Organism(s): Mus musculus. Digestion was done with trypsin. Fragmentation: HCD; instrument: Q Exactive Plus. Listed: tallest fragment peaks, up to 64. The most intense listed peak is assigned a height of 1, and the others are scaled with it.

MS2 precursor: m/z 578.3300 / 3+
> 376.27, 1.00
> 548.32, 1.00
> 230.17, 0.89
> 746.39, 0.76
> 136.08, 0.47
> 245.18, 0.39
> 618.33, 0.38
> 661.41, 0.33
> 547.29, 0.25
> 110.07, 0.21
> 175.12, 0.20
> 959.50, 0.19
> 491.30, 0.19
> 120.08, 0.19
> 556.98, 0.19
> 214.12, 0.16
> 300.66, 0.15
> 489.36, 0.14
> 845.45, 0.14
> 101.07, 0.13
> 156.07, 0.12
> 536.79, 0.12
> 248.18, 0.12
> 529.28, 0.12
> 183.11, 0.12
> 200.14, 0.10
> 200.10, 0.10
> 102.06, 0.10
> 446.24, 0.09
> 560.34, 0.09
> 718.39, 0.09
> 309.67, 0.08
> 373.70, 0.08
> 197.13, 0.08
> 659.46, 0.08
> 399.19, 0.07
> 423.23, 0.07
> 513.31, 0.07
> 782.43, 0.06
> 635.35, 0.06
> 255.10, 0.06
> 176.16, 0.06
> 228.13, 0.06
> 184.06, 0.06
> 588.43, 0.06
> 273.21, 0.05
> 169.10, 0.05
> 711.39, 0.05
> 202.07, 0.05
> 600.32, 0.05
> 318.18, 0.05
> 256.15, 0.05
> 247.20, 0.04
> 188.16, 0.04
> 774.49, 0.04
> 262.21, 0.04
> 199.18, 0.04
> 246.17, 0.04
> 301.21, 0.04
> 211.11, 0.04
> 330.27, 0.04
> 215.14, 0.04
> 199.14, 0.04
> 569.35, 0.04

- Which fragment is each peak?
  376.27  y1 +K[+229.1629]
491.30  y2 +D
548.32  y3 +G
661.41  y4 +L
774.49  y5 +L
446.24  b2 +[+229.1629]-SE
547.29  b3 +T
618.33  b4 +A
746.39  b5 +Q
845.45  b6 +V
959.50  b7 +N
529.28  b3-H2O
600.32  b4-H2O
718.39  a5
200.10  int. AQ
200.14  int. QV-CO
214.12  int. VN
228.13  int. QV
101.07  imm. Q
102.06  imm. E
230.17  intact tag

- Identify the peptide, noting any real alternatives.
  [+229.1629]-SETAQVNLLGDK[+229.1629]
Assignment confidence: very high
Runners-up: none in contention

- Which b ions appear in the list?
  b2, b3, b4, b5, b6 and b7.